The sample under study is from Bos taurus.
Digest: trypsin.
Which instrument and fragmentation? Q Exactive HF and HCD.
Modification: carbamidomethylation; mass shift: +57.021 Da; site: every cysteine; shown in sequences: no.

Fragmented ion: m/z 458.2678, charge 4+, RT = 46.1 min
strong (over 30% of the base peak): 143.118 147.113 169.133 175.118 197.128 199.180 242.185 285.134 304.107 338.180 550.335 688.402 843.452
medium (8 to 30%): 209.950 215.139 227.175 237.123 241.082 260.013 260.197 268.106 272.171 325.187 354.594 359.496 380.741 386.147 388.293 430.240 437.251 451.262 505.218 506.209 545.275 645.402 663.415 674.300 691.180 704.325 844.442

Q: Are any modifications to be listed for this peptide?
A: No, there is none to report.

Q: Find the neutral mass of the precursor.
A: 1829.042 Da, which is the difference m/z − 1.00728 multiplied by 4.

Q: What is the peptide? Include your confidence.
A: ISHLVLPVQPENDLKK, probability 0.98

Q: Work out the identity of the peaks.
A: y1 (147.113) | int. PVQ (325.187) | b3 (338.180) | b7++ (380.741) | y3 (388.293) | int. SHLV (437.251) | b4 (451.262) | b5 (550.335) | b6-H2O (645.402) | b6 (663.415) | y7 (843.452)

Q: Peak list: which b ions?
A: b3, b4, b5, b6 and b7.